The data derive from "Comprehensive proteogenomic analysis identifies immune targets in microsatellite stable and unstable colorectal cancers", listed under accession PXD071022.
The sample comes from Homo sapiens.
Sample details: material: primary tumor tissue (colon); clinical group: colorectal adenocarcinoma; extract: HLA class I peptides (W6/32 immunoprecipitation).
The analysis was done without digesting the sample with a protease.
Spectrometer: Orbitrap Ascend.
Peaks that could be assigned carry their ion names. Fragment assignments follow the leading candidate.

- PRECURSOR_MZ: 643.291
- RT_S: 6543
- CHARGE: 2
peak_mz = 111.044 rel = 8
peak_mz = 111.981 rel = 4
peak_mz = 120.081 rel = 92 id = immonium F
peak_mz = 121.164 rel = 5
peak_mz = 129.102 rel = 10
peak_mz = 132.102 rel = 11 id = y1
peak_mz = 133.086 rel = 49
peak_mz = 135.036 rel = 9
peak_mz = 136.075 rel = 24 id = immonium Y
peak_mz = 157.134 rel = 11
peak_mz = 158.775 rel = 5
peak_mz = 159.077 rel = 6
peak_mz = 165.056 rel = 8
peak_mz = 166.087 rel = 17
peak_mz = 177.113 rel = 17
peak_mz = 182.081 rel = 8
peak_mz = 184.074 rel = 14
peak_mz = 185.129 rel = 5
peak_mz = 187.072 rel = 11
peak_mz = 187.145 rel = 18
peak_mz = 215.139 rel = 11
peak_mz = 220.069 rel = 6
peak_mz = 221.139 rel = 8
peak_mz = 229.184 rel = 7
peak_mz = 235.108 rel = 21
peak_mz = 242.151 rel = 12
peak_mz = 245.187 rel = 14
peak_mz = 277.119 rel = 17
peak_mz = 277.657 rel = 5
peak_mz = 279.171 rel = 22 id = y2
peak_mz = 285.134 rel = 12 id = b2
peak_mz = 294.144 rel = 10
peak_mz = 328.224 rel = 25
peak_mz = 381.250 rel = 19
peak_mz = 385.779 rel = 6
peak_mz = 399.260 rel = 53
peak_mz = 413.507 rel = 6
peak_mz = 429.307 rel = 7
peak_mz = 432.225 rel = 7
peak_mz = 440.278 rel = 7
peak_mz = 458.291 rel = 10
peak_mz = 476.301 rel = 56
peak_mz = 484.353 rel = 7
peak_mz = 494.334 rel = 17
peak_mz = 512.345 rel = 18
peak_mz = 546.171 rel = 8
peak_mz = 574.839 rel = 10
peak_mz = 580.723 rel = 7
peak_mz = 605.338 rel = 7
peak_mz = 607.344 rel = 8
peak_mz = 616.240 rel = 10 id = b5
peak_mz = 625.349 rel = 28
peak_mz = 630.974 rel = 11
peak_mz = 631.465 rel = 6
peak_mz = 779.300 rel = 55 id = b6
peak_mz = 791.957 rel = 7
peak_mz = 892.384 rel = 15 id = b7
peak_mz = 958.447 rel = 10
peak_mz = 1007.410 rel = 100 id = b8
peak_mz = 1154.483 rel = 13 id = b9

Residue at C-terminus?
Leucine or isoleucine (L/I)

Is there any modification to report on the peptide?
None.

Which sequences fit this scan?
FHSEDYIDFL
Chance of being right: 99%

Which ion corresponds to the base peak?
m/z 1007.410 corresponds to b8, i.e. the first 8 residues (FHSEDYID), charge 1+.